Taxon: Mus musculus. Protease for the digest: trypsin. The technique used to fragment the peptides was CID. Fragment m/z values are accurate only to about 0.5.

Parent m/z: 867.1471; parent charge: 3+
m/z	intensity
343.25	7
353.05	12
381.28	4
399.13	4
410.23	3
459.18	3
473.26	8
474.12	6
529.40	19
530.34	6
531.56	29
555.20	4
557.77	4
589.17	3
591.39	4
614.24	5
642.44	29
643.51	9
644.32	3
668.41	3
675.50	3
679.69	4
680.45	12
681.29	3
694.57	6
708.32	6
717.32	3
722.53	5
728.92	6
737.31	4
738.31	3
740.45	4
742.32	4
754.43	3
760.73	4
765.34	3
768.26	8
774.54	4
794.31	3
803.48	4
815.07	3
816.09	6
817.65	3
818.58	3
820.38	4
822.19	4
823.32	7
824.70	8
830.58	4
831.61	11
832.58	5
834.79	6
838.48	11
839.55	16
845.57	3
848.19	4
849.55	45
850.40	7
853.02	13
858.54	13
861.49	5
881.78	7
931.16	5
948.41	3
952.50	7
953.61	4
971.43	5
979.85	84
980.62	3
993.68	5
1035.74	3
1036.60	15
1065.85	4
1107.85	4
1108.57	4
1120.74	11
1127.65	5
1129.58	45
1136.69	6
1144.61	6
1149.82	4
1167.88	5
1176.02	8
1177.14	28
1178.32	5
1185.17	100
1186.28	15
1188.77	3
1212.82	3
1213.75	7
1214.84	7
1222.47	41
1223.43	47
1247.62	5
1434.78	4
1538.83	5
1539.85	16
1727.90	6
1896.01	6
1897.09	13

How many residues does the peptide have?
18 residues long.

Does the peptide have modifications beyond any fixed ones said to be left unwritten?
Modified: yes (a TMT 6/10/11-plex tag on the N-terminus and a TMT 6/10/11-plex tag on K15).

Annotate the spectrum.
353.05 = y4²⁺; 531.56 = y7²⁺; 1247.62 = y9; 768.26 = y11²⁺; 824.70 = y12²⁺; 931.16 = y14²⁺; 979.85 = y15²⁺; 1129.58 = y17²⁺; 343.25 = b1; 529.40 = b2; 642.44 = b3; 838.48 = b5; 952.50 = b6; 1065.85 = b7; 1538.83 = b11; 1896.01 = b14; 530.34 = b2+i; 643.51 = b3+i; 953.61 = b6+i

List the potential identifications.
{"[+229.1629]-LWLPVNLTWADLEDK[+229.1629]DGR": "99%"}

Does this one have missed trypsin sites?
n = 1; after K15.

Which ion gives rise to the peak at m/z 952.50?
That's b6 at m/z 952.50, in other words the first 6 residues (LWLPVN), charge 1+.